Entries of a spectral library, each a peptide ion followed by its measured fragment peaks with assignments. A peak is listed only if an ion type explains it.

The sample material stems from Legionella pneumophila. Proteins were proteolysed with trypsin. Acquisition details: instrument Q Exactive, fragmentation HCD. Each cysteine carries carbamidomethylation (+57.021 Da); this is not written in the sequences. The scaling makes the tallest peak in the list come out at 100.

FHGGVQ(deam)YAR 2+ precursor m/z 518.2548
110.072;24 "immonium H"
120.081;5 "immonium F"
136.076;4 "immonium Y"
158.093;2 "y1-NH3"
175.119;8 "y1"
195.088;4 "int(HG)"
229.130;1 "y2-NH3"
257.140;18 "a2"
285.135;56 "b2"
342.157;4 "b3"
409.220;4 "y3"
444.721;23 "y8++"
538.263;4 "y4"
637.331;2 "y5"
694.353;10 "y6"
734.349;2 "y7-NH3"
751.375;100 "y7"
888.433;2 "y8"
How sure: very strong, 99%

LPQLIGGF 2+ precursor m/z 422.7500
101.071;10 "immonium Q"
115.051;3 "int(GG)"
120.081;100 "immonium F"
166.086;93 "y1"
183.149;3 "a2"
223.108;25 "y2"
226.118;25 "int(PQ)"
280.129;8 "y3"
321.192;4 "b3-H2O"
339.202;35 "b3"
452.287;27 "b4"
509.308;3 "int(PQLIG)"
537.376;7 "a5"
565.370;4 "b5"
566.330;6 "int(PQLIGG)"
651.418;6 "a7"
679.414;3 "b7"
How sure: very strong, 98%

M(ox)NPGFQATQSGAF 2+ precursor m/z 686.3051
101.072;23 "immonium Q"
120.081;73 "immonium F"
166.087;100 "y1"
198.088;23 "b2-CH4SO"
216.098;39 "int(SGA)"
237.124;38 "y2"
262.086;56 "b2"
430.209;25 "int(PGFQ)"
501.246;14 "int(PGFQA)"
563.229;20 "b5"
691.288;26 "b6"
745.298;16 "b7-NH3"
762.325;30 "b7"
863.373;16 "b8"
How sure: very strong, 99%

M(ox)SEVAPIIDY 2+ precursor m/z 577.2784
136.076;64 "immonium Y"
182.081;100 "y1"
235.075;23 "b2"
279.097;21 "y2-H2O"
297.108;75 "y2"
364.117;23 "b3"
435.190;11 "a4"
439.255;21 "int(PIID)"
463.185;27 "b4"
516.212;17 "b5-H2O"
534.223;49 "b5"
631.275;16 "b6"
744.360;25 "b7"
How sure: very strong, 99%